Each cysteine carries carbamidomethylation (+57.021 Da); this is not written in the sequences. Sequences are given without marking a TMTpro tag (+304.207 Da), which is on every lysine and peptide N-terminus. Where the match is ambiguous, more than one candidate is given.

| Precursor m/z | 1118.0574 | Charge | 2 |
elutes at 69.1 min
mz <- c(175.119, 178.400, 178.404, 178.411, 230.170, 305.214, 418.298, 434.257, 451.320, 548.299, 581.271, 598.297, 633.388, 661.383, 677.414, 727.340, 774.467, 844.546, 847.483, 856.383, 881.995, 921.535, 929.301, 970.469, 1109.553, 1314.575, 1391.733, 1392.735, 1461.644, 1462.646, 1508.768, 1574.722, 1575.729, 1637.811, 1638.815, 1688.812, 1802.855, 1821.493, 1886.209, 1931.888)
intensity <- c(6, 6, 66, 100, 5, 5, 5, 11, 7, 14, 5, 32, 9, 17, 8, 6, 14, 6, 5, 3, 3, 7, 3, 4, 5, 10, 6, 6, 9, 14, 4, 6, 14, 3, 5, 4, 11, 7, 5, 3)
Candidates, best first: {"ENILFGCQLEEPYYR": 0.99}
Modifications: only the fixed ones
Cleavages seen: 9 of 14
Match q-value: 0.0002
Species: Homo sapiens
Residues whose order the peaks leave open: G6-L9, P12-Y14
What each peak is: y1 +R 175.119, y4 +PYY 598.297, y5 +E 727.340, y6 +E 856.383, y10 1314.575, y11 +F 1461.644, y12 +L 1574.722, b1 +E 434.257, b2 +N 548.299, b3 +I 661.383, b4 +L 774.467, b5 +F 921.535, b10 1508.768, b11 +E 1637.811, y4-NH3 581.271, a3 633.388, whole tag 305.214, y11 M+1 1462.646, b11 M+1 1638.815

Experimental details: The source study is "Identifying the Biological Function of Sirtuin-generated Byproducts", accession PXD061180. The biological material was derived from Homo sapiens. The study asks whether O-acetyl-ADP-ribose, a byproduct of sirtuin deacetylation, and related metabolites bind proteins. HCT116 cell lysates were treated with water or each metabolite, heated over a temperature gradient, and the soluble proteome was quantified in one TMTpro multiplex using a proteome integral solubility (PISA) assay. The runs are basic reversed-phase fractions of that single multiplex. Sample details: strain: HCT116; material: cell lysate; extract: soluble fraction after 48-58 °C heat gradient; multiplexed treatments: water control, O-acetyl-ADP-ribose, ADP-ribose, nicotinamide, NAD, AMP (1 mM each). Proteins were digested with trypsin. Instrument used: Orbitrap Fusion Lumos. Fragmentation used: HCD.